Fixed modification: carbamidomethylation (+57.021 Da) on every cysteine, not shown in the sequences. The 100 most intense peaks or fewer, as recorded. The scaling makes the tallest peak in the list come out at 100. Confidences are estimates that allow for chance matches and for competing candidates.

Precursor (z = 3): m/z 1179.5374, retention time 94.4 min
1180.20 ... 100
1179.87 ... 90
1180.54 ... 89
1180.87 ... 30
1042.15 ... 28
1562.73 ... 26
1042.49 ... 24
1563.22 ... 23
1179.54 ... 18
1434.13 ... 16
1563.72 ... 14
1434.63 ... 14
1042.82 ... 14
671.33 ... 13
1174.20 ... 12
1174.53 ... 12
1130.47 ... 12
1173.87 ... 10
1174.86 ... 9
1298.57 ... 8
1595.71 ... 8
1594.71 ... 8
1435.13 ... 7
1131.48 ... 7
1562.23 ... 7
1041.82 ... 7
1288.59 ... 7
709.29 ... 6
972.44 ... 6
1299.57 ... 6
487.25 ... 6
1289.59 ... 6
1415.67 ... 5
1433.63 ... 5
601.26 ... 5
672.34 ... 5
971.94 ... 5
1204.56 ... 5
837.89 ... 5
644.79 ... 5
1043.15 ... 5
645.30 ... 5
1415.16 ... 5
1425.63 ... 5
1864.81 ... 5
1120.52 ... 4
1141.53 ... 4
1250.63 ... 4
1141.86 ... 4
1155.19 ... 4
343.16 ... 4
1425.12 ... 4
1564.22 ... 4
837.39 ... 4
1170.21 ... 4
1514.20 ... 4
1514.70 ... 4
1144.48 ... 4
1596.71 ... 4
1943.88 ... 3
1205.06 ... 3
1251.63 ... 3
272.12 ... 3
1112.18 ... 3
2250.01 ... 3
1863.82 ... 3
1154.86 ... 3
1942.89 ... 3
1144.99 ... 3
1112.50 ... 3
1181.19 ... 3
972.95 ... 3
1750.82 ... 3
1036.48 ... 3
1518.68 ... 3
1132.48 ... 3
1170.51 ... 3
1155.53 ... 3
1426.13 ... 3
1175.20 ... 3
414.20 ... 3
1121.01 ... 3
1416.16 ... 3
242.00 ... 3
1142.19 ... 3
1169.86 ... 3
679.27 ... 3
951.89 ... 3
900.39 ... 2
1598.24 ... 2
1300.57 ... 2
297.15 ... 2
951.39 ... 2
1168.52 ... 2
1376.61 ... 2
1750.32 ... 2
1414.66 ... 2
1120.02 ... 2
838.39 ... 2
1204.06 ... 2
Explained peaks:
ion	m/z
int(SPS)	272.12
int(APAG)	297.15
int(GDLG)	343.16
y5	487.25
b5	601.26
y13++	644.79
y13++ isotope	645.30
y7	671.33
y7 isotope	672.34
y17++	837.39
y17++ isotope	837.89
y17++ 2nd isotope	838.39
b8	900.39
y20++	971.94
y20++ isotope	972.44
y20++ 2nd isotope	972.95
y24++	1120.02
y24++ isotope	1120.52
b10	1130.47
b10 isotope	1131.48
b10 2nd isotope	1132.48
precursor-NH3+++	1173.87
precursor-NH3+++ isotope	1174.20
precursor-NH3+++ 2nd isotope	1174.53
precursor-NH3+++ 3rd isotope	1174.86
y26++	1204.06
y26++ isotope	1204.56
y26++ 2nd isotope	1205.06
y13	1288.59
y13 isotope	1289.59
b12	1298.57
b12 isotope	1299.57
b12 2nd isotope	1300.57
b29-NH3++	1425.12
b29-NH3++ isotope	1425.63
b29-NH3++ 2nd isotope	1426.13
b29++	1433.63
b29++ isotope	1434.13
b29++ 2nd isotope	1434.63
b29++ 3rd isotope	1435.13
b16	1594.71
b16 isotope	1595.71
b16 2nd isotope	1596.71
b19	1863.82
b19 isotope	1864.81
y20	1942.89
Candidate peptides:
1) DRAEEPMATEPAPAGAPGDLGSQPPAAKDPSPSVQG with a calcium ion in place of two protons (+37.947 Da) (unlocalised)	probable, 90%
Observed mass: 3535.590 Da

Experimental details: Species listed for the study: Homo sapiens and Mus musculus. Digestion: trypsin. The spectra were recorded on Q Exactive.